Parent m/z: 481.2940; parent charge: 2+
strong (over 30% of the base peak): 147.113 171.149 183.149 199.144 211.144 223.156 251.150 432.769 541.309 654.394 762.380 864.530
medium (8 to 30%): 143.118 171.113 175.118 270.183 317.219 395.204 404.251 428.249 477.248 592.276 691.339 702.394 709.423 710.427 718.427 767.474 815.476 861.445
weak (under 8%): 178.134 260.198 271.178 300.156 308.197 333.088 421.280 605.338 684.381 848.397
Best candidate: PPIIHSGIK 0.99
PTMs: none
Monoisotopic mass: 960.5757 Da
Error: -2.3 ppm
Cleavages seen: 8 of 8
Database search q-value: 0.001
Residues whose order the peaks leave open: none
What each peak is:
mz,ion
147.113,y1
260.198,y2
308.197,b3
317.219,y3
395.204,internal IHSG
404.251,y4
421.280,b4
432.769,y8++
541.309,y5
605.338,internal PIIHSG
654.394,y6
684.381,b7-H2O
702.394,b7
767.474,y7
815.476,b8
864.530,y8

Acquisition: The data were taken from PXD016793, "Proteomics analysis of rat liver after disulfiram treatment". Species sampled: Rattus norvegicus. The sample: strain: Sprague-Dawley; material: liver; treatment: none (standard diet alone); dose: 0 mg/kg body weight; medium: standard diet; time: 12 weeks. Protein digestion was performed with trypsin. The spectra come from Q Exactive, and fragmentation was by HCD.